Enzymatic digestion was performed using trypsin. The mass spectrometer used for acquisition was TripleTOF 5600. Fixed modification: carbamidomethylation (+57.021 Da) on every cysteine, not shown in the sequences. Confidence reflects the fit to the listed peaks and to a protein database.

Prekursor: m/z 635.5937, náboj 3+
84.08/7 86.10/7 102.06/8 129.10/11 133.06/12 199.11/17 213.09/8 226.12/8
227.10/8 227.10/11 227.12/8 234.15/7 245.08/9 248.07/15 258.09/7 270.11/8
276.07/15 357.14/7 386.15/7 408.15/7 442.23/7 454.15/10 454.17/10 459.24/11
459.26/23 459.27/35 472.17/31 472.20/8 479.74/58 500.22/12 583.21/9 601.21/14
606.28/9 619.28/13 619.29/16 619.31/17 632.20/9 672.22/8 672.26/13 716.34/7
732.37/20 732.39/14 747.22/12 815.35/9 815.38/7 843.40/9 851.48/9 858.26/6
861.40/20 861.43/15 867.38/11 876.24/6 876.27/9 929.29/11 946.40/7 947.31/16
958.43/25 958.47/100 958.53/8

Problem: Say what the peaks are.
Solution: 234.15: y2 +SK, 459.26: y4 +PQ, 619.29: y5 +C, 732.37: y6 +I, 861.40: y7 +E, 958.47: y8 +P, 479.74: y8^2+, 815.35: y15^2+, 632.20: b6, 747.22: b7 +D, 876.27: b8 +E, 947.31: b9 +A, 442.23: y4-17, 843.40: y7-18, 858.26: b8-18, 929.29: b9-18, 248.07: a2, 199.11: internal-PE-28, 213.09: internal-PD, 227.10: internal-PE, 245.08: internal-DE, 258.09: internal-CP, 270.11: internal-PDG, 357.14: internal-PDGS, 386.15: internal-CPQ, 500.22: internal-PEIC, 84.08: immonium K-17, 86.10: immonium L/I, 102.06: immonium E

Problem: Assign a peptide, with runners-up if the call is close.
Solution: DCPDGSDEAPEICPQSK
Assignment confidence: confident

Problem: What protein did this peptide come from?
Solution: Prolow-density lipoprotein receptor-related protein 1 (LRP1, Q07954), residues 52 to 68.

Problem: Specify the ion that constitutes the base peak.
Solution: The signal at m/z 958.47 is annotated y8: the last 8 residues (PEICPQSK), charge 1+.

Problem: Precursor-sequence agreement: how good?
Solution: Against the calculated m/z of 635.5927, the error is +1.5 ppm.